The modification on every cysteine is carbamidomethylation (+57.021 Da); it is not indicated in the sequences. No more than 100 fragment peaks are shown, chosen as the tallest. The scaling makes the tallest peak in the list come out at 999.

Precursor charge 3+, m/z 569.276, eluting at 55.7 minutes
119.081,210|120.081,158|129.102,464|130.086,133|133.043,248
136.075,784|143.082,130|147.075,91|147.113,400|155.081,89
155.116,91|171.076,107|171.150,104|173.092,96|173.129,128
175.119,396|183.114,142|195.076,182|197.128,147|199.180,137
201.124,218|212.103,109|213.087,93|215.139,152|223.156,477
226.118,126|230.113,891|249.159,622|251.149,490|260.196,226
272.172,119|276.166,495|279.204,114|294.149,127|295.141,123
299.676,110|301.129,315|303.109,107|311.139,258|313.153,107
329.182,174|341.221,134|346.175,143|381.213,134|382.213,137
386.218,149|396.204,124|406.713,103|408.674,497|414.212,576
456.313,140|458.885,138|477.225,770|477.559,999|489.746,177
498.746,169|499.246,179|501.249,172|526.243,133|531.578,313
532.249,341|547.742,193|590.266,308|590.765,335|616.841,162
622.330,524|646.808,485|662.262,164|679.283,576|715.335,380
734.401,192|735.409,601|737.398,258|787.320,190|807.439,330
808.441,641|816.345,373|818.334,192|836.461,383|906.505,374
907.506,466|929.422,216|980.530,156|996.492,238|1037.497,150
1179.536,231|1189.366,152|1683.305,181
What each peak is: 175.119 (y1 +R) | 276.166 (y2 +T) | 679.283 (y5 +NCE) | 816.345 (y6 +H) | 408.674 (y6(2+)) | 929.422 (y7 +L) | 1179.536 (y9 +SY) | 590.266 (y9(2+)) | 646.808 (y10(2+) +L) | 715.335 (y11(2+) +H) | 477.225 (y11(3+)) | 531.578 (y12(3+) +Y) | 414.212 (b3 +IYH) | 662.262 (y5-17) | 396.204 (b3-18) | 249.159 (a2) | 386.218 (a3) | 501.249 (internal-YHLS) | 133.043 (C(cam) immonium) | 136.075 (Y immonium) | 477.559 (y11(3+)+i) | 590.765 (y9(2+)+i)
Top hit: IYHLSYLHNCETR [very strong, 99%]
Modified residues: only the fixed ones; Formula: C75H112N22O22S; Calculated monoisotopic mass: 1704.8042 Da; Share of listed intensity explained: 39%; Bond coverage: 9 of 12; Organism: Mus musculus; Residues whose order the peaks leave open: S5-Y6, N9-E11

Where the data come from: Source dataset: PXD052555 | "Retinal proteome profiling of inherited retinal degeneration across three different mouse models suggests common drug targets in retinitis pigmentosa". The analysed material came from Mus musculus. Digestion: trypsin. These are HCD spectra acquired on Q Exactive.